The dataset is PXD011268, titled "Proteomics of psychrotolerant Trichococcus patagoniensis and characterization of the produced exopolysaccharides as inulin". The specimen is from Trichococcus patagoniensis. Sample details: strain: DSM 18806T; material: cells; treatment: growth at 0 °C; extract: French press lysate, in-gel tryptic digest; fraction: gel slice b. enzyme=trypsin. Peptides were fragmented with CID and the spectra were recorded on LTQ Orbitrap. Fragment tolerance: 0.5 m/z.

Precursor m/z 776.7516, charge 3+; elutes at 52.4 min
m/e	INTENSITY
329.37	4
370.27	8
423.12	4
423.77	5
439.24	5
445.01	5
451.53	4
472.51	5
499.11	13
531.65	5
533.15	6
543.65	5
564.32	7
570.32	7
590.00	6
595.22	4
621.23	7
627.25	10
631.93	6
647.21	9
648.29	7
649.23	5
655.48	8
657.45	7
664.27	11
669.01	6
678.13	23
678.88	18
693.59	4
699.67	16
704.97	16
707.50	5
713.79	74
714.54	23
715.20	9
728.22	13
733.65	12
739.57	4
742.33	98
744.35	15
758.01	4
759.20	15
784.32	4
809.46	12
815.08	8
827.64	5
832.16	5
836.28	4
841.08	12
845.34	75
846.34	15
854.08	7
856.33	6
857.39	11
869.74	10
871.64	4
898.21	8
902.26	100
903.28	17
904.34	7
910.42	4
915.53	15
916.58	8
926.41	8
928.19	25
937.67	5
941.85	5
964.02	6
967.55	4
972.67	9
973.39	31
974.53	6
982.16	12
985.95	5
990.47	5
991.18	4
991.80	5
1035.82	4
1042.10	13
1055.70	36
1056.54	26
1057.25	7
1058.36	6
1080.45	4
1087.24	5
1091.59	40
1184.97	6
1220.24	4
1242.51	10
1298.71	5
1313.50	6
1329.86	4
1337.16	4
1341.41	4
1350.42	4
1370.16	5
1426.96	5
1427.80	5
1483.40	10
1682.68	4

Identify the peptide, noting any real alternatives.
  EKGLAPFAEWLLAGPTGGSVEAK, probability 0.99

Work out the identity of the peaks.
533.15: y5
647.21: y7
845.34: y9
902.26: y10
973.39: y11
543.65: y12^2+
758.01: y15^2+
915.53: y18^2+
499.11: b5
1242.51: b11
678.13: b12^2+
713.79: b13^2+
742.33: b14^2+
869.74: b17^2+
898.21: b18^2+
1055.70: b21^2+
1091.59: b22^2+
926.41: b9-NH3
704.97: b13-H2O^2+
846.34: y9 isotope
903.28: y10 isotope
974.53: y11 isotope

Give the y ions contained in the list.
y5, y7, y9, y10, y11, y12, y15 and y18.

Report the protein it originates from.
S1 motif domain-containing protein (C8U37_10567, A0A2T5IMY0), residues 124 to 146.